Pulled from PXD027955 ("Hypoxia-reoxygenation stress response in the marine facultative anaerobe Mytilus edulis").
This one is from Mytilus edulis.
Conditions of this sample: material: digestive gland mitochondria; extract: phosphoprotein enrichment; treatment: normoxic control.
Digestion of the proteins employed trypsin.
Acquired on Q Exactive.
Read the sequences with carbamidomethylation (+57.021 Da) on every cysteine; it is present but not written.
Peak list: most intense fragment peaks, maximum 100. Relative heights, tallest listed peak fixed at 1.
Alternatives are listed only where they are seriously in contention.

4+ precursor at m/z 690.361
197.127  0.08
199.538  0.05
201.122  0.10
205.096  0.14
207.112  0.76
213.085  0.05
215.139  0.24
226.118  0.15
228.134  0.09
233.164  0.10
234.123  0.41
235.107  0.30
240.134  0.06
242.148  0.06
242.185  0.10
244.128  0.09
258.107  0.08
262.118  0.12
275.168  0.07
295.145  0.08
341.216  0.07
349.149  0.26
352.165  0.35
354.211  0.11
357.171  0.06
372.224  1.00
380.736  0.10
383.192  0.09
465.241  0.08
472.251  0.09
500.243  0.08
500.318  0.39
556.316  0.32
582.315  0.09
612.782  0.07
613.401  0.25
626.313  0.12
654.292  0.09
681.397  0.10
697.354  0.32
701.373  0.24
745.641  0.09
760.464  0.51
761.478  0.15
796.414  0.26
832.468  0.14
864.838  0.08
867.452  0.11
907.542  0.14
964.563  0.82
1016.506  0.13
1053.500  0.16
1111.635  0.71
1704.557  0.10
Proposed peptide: YANFGEAVDKPDGLAVFGFFIKPGAK (probable)
PTMs: none; Elemental formula: C132H192N30O35; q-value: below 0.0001; Protein match: Carbonic anhydrase (MEDL_57144, A0A8S3URW3); Position in protein: 124-149; Taxon: Mytilus edulis; Neutral mass: 2757.415 Da; Order not fixed by the main ion series: Y1-A2, F4-K10, P11-D12, G13-V16, G24-K26
Peak annotations: 275.168 y3, 372.224 y4, 500.318 y5, 613.401 y6, 760.464 y7, 380.736 y7^2, 907.542 y8, 964.563 y9, 1111.635 y10, 556.316 y10^2, 832.468 y16^2, 235.107 b2, 349.149 b3, 654.292 b12^2, 796.414 b22^3, 201.122 y2-NH3, 354.211 y4-H2O, 242.148 y5-NH3^2, 207.112 a2, 205.096 internal FG, 213.085 internal PD, 226.118 internal PGA, 234.123 internal NF-CO, 242.185 internal IK, 244.128 internal DK, 258.107 internal GEA, 262.118 internal NF, 295.145 internal FF, 341.216 internal GLAV, 352.165 internal FGF, 383.192 internal PDGL